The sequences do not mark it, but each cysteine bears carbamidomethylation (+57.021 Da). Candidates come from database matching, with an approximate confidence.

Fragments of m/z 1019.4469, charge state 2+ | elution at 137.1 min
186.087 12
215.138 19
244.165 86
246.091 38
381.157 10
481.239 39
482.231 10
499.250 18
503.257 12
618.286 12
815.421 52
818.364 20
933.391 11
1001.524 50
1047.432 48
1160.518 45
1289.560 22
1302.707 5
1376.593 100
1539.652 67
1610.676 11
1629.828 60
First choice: EIANAYSELNDAEDQAER
How sure: 0.90
PTMs: none | Molecular formula: C83H128N24O36 | Theoretical neutral mass: 2036.8923 Da | Mass error: -6.4 ppm | Intensity explained: 57% | Bonds covered: 9 of 17 | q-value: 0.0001 | Measured neutral mass: 2036.879 Da
Fragment assignments: 503.257 is y4; 618.286 is y5; 818.364 is y7; 933.391 is y8; 1047.432 is y9; 1160.518 is y10; 1289.560 is y11; 1376.593 is y12; 1539.652 is y13; 499.250 is b5; 481.239 is b5-H2O; 215.138 is a2; 186.087 is internal AN
Apparently also in the isolation window: GGMYPETSTISVSGNDVVPK/2 at m/z 1019.49, with 244.165 is y2; 246.091 is b3; 815.421 is y8; 1001.524 is y10; 1629.828 is y16

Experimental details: Source species: Pseudomonas putida KT2440. Proteolysis was carried out with trypsin. The instrument was LTQ Orbitrap XL.